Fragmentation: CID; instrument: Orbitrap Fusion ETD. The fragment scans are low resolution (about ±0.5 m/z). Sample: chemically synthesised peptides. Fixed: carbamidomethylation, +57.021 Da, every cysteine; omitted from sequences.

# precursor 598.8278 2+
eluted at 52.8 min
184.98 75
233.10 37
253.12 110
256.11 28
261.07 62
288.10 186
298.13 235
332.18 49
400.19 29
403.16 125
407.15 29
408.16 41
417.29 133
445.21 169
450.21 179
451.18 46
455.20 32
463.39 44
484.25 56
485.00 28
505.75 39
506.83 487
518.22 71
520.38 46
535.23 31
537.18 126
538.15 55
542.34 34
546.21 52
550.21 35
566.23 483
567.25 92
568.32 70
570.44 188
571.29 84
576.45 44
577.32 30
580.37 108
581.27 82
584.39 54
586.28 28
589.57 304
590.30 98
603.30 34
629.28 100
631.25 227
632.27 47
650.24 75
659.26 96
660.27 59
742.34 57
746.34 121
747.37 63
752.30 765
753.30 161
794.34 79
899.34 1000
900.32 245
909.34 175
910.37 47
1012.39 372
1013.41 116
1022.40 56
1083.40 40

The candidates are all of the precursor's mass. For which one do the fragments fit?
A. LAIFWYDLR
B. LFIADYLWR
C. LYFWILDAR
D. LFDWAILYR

A
Match counts for b and y ions: 17 for A, 6 for B, 3 for C and 6 for D.

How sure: almost certain
Annotated peaks:
m/z 288.10: y2
m/z 403.16: y3
m/z 566.23: y4
m/z 752.30: y5
m/z 899.34: y6
m/z 450.21: y6++
m/z 1012.39: y7
m/z 506.83: y7++
m/z 1083.40: y8
m/z 542.34: y8++
m/z 184.98: b2
m/z 298.13: b3
m/z 445.21: b4
m/z 631.25: b5
m/z 794.34: b6
m/z 909.34: b7
m/z 1022.40: b8
m/z 603.30: a5
m/z 589.57: precursor-H2O++
m/z 567.25: y4 isotope
m/z 632.27: b5 isotope
m/z 753.30: y5 isotope
m/z 900.32: y6 isotope
m/z 910.37: b7 isotope
m/z 1013.41: y7 isotope